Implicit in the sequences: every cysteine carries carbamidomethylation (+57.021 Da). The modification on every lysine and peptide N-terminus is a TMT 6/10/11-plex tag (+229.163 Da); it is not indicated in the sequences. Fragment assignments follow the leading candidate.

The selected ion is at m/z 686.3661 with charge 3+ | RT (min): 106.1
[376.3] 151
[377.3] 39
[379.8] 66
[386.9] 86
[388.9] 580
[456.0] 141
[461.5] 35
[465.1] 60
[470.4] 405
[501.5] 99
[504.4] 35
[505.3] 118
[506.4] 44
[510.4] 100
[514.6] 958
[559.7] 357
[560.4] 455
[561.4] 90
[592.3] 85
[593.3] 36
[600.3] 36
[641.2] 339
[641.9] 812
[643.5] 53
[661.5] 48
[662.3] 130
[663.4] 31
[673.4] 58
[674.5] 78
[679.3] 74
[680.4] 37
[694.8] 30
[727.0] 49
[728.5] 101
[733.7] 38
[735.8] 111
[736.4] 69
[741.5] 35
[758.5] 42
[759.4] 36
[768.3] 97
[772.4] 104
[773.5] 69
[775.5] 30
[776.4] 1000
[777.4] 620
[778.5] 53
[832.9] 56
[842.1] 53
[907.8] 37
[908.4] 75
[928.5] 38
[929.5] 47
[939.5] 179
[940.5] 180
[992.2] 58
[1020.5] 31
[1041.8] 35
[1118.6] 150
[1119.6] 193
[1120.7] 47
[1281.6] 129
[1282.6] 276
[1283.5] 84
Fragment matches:
* 376.3 = y1
* 377.3 = y1 M+1
* 386.9 = b5^2
* 388.9 = y5^2
* 470.4 = y6^2
* 501.5 = b7-H2O^2
* 505.3 = y2
* 506.4 = y2 M+1
* 510.4 = b7^2
* 559.7 = b8^2
* 592.3 = y3
* 593.3 = y3 M+1
* 641.2 = b9^2
* 643.5 = y9^2
* 662.3 = y4-NH3
* 663.4 = y4-NH3 M+1
* 673.4 = b4
* 679.3 = y4
* 680.4 = y4 M+1
* 758.5 = y5-H2O
* 768.3 = b12-H2O^2 or b12-NH3^2
* 772.4 = b5
* 776.4 = y5
* 777.4 = y5 M+1
* 939.5 = y6
* 1118.6 = b8
* 1281.6 = b9
First choice: NVMVVSCVYPSSEK
ID confidence: near certain
Close rivals: none close
Chemical formula: C84[13C]8H151N19[15N]2O27S2
Bonds covered: 9 of 13
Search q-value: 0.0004
Protein match: Serine/threonine-protein phosphatase 4 regulatory subunit 2 (PPP4R2, Q9NY27)
Position in protein: 128-141
Species: Homo sapiens

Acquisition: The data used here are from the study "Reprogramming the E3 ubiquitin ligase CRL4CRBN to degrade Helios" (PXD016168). Species sampled: Homo sapiens. The sample: run type: fraction series; strain: Jurkat; material: cells; health: T-cell acute lymphoblastic leukemia cell line; time: 4 hours; tmt channels: vehicle (DMSO) x3, ALV1 1 µM, ALV2 1 µM; fraction: 2. Digestion protease: trypsin. The mass spectrometer used was Orbitrap Fusion Lumos, with CID as the fragmentation method. Fragment masses are of low resolution, good to about 0.5 m/z.